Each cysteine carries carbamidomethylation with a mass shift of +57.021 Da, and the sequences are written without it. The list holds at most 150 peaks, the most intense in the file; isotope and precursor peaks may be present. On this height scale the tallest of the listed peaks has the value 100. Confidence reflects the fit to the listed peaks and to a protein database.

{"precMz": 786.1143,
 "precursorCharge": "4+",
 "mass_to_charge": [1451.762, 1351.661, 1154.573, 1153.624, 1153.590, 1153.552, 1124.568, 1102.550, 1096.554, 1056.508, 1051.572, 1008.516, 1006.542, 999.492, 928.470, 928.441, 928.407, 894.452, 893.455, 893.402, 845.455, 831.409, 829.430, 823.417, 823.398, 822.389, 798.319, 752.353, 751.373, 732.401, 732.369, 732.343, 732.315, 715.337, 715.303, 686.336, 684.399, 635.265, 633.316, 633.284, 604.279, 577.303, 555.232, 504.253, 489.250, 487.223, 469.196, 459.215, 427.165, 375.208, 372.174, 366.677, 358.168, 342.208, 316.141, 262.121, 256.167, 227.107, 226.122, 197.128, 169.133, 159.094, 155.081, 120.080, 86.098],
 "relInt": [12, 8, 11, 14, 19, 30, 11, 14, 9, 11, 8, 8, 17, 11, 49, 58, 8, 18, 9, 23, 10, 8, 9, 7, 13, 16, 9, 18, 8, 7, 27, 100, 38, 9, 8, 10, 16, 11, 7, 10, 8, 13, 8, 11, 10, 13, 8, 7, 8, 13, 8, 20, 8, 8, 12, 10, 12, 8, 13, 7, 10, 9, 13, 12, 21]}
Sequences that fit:
* FNLEEVLQEWEAEQDGAPGAPVPMEEAR: strong
Explained intensity: 48%; Bonds covered: 13 of 27; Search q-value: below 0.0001; Source protein: REST corepressor 2 (RCOR2, Q8IZ40); Residues: 377-404; Taxon: Homo sapiens
Marked peaks:
y6: 732.343
y8: 928.470
y11: 1153.552
b6: 732.369
Imm-L/I: 86.098
y6²⁺: 366.677
b9: 1102.550
internal-GAP: 226.122
b4-NH3: 487.223
b3: 375.208
internal-PG: 155.081
y11²⁺: 577.303
Imm-F: 120.080
y10: 1056.508
b4: 504.253
y9: 999.492
b2: 262.121
b7: 845.455
b5: 633.284
Imm-W: 159.094
b6-NH3: 715.337
y7: 831.409
internal-EVL: 342.208
y3-NH3: 358.168
y6-NH3: 715.303
internal-PV: 197.128

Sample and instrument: The sample analysed here came from Homo sapiens. Recorded for this sample: material: induced pluripotent stem cells; strain: 32R1-P32. The enzyme used for digestion was trypsin. These spectra were measured on TripleTOF 5600.